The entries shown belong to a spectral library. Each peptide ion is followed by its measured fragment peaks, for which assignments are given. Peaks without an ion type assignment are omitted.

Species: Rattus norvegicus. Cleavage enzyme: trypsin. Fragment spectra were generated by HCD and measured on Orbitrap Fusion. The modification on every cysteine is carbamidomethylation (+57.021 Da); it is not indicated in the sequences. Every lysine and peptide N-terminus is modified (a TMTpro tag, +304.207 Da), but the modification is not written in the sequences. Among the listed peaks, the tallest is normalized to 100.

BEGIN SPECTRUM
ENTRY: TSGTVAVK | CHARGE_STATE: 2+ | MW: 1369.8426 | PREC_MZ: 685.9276
305.214	39 (tag ion)
378.267	10 (a1)
406.262	30 (b1)
451.320	100 (y1)
493.294	9 (b2)
550.316	12 (b3)
550.388	38 (y2)
621.425	50 (y3)
623.368	10 (a4)
633.352	7 (b4-H2O)
651.363	38 (b4)
676.923	9 (precursor-H2O^2+)
720.494	14 (y4)
722.437	13 (a5)
732.420	8 (b5-H2O)
750.431	46 (b5)
803.459	5 (b6-H2O)
821.469	63 (b6)
821.541	4 (y5)
878.562	8 (y6)
892.543	5 (a7)
920.537	38 (b7)
965.595	15 (y7)
END SPECTRUM
Probability correct: 99%

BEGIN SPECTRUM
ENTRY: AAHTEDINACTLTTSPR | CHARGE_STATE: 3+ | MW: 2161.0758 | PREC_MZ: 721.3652
158.092	3 (y1-NH3)
175.119	7 (y1)
203.103	3 (internal-TT)
231.097	3 (internal-TE)
255.145	12 (y2-NH3)
272.171	8 (y2)
292.677	31 (b3^2+)
305.214	4 (tag ion)
334.195	22 (b4-H2O^2+)
342.177	3 (y3-NH3)
343.201	22 (b4^2+)
346.124	10 (internal-TED)
348.256	3 (a1)
359.203	5 (y3)
376.251	13 (b1)
398.717	12 (b5-H2O^2+)
407.722	16 (b5^2+)
419.293	3 (a2)
443.223	4 (y4-NH3)
447.288	44 (b2)
456.230	36 (b6-H2O^2+)
460.251	6 (y4)
465.235	100 (b6^2+)
512.772	3 (b7-H2O^2+)
521.777	7 (b7^2+)
556.352	7 (a3)
561.298	13 (y5)
569.793	7 (b8-H2O^2+)
578.799	15 (b8^2+)
584.347	15 (b3)
605.311	2 (b9-H2O^2+)
614.317	8 (b9^2+)
674.382	12 (y6)
757.420	2 (y7-H2O)
775.430	15 (y7)
929.464	7 (b6)
935.460	22 (y8)
1006.497	17 (y9)
1120.539	23 (y10)
1233.623	5 (y11)
1348.649	7 (y12)
1477.691	3 (y13)
END SPECTRUM
Probability correct: 99%

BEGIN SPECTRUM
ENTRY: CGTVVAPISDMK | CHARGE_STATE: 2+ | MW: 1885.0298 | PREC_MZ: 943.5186
305.214	73 (tag ion)
413.202	9 (internal-PISD)
437.250	12 (a1)
451.319	61 (y1)
465.245	34 (b1)
522.266	13 (b2)
582.361	84 (y2)
595.318	13 (a3)
605.303	9 (b3-H2O)
623.314	80 (b3)
694.387	25 (a4)
697.390	58 (y3)
704.371	14 (b4-H2O)
722.382	76 (b4)
784.418	36 (y4)
793.455	13 (a5)
821.450	100 (b5)
864.495	5 (a6)
892.487	85 (b6)
897.502	7 (y5)
994.554	92 (y6)
1065.592	40 (y7)
1102.624	5 (b8)
1164.660	20 (y8)
1263.724	8 (y9)
1304.682	10 (b10)
1421.799	6 (y11)
END SPECTRUM
Probability correct: 99%

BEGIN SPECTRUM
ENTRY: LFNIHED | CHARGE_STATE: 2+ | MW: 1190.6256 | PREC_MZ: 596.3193
120.081	6 (immonium F)
223.155	3 (internal-IH-CO)
234.124	2 (internal-FN-CO)
239.114	7 (internal-HE-CO)
245.077	9 (y2-H2O)
249.098	6 (internal-HE-H2O)
251.150	5 (internal-IH)
262.118	5 (internal-FN)
267.109	18 (internal-HE)
305.214	9 (tag ion)
375.203	2 (internal-FNI)
380.193	2 (internal-IHE)
382.136	2 (y3-H2O)
390.303	8 (a1)
400.146	22 (y3)
418.298	33 (b1)
465.280	4 (b5^2+)
513.230	1 (y4)
529.801	1 (b6^2+)
537.372	3 (a2)
565.367	27 (b2)
651.415	12 (a3)
679.409	100 (b3)
764.499	18 (a4)
792.493	38 (b4)
END SPECTRUM
Probability correct: 99%

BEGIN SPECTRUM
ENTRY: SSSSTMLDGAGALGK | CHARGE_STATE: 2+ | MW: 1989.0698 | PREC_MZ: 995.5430
305.214	49 (tag ion)
364.251	7 (a1)
392.246	41 (b1)
451.283	6 (a2)
451.320	57 (y1)
479.278	19 (b2)
508.341	100 (y2)
548.300	6 (b3-H2O)
566.310	25 (b3)
621.425	48 (y3)
625.347	6 (a4)
653.342	22 (b4)
692.461	11 (y4)
726.394	9 (a5)
736.380	11 (b5-H2O)
749.483	37 (y5)
754.390	30 (b5)
820.520	10 (y6)
857.436	8 (a6)
867.418	6 (b6-H2O)
877.542	56 (y7)
885.430	33 (b6)
992.569	19 (y8)
998.514	16 (b7)
999.517	19 (b7 M+1)
1105.652	9 (y9)
1106.656	11 (y9 M+1)
1113.540	36 (b8)
1114.544	48 (b8 M+1)
1170.566	9 (b9)
1241.600	7 (b10)
1298.622	12 (b11)
1299.622	16 (b11 M+1)
1369.656	10 (b12)
END SPECTRUM
Probability correct: 99%

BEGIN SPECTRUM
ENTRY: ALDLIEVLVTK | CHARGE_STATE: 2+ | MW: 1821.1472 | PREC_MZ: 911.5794
201.123	3 (internal-VT)
229.118	4 (internal-LD)
243.133	2 (internal-IE)
305.214	29 (tag ion)
342.202	9 (internal-LDL)
348.256	26 (a1)
356.217	3 (internal-LIE)
376.251	49 (b1)
451.319	44 (y1)
455.286	8 (internal-LDLI)
461.339	4 (a2)
471.245	4 (internal-DLIE)
489.335	20 (b2)
552.367	62 (y2)
604.362	100 (b3)
633.422	3 (y3-H2O)
651.435	35 (y3)
689.451	8 (a4)
717.445	63 (b4)
764.519	30 (y4)
802.534	6 (a5)
830.529	38 (b5)
863.587	18 (y5)
959.572	74 (b6)
974.621	4 (y6-H2O)
992.628	19 (y6)
1030.647	5 (a7)
1058.640	52 (b7)
1105.713	9 (y7)
1171.723	27 (b8)
1218.797	7 (y8)
1270.790	9 (b9)
END SPECTRUM
Probability correct: 99%